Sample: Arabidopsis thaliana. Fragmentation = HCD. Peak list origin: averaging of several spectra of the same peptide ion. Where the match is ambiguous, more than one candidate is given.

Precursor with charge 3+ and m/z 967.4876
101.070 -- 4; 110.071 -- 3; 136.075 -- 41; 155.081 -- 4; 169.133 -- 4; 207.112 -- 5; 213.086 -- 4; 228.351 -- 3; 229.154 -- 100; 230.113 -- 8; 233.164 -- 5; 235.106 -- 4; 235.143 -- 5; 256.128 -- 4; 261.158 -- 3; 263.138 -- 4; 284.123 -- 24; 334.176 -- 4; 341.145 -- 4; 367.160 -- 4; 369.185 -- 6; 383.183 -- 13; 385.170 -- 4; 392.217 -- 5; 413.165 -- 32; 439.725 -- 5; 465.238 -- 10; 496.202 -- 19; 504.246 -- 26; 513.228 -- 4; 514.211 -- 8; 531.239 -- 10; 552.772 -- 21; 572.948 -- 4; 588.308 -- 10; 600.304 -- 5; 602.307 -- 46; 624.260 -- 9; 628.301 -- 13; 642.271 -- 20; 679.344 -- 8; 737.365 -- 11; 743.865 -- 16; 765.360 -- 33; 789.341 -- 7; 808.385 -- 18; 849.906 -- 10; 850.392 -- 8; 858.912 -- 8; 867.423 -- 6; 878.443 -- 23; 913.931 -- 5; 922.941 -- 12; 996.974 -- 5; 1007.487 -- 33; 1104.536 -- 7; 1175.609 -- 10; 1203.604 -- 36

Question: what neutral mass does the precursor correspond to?
Taking the proton mass 1.00728 off the m/z and then multiplying by 3 gives 2899.441 Da.

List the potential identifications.
(+304.21)-C(+57.02)YHIEPVPGEETQFIAYVAYPL, 0.99

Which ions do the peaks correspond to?
229.154 (y2); 602.307 (b7++); 136.075 (immonium Y); 1203.604 (b7); 765.360 (b3); 1007.487 (b5); 413.165 (internal-PGEE); 504.246 (b5++); 284.123 (internal-PGE); 878.443 (b4); 552.772 (b6++); 642.271 (internal-PGEETQ); 808.385 (b11++); 743.865 (b10++); 383.183 (b3++); 628.301 (b2); 922.941 (b13++); 737.365 (a3); 849.906 (b12-H2O++); 1175.609 (a7); 465.238 (b1); 514.211 (internal-PGEET); 230.113 (internal-TQ); 858.912 (b12++); 679.344 (b9++); 1104.536 (b6); 913.931 (b13-H2O++); 207.112 (internal-AY-CO); 235.143 (internal-YV-CO); 600.304 (a2); 439.725 (b4++); 233.164 (internal-FI-CO); 392.217 (y3); 263.138 (internal-YV); 155.081 (internal-PG); 334.176 (internal-AYV); 101.070 (immonium Q); 235.106 (internal-AY); 261.158 (internal-FI); 110.071 (immonium H)

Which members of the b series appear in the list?
b1, b2, b3, b4, b5, b6, b7, b9, b10, b11, b12 and b13.

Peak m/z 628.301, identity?
That peak, m/z 628.301, is b2: the first 2 residues (CY), charge 1+.

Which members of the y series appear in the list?
y2 and y3.

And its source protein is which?
Ribulose bisphosphate carboxylase large chain (rbcL, O03042), residues 84 to 105.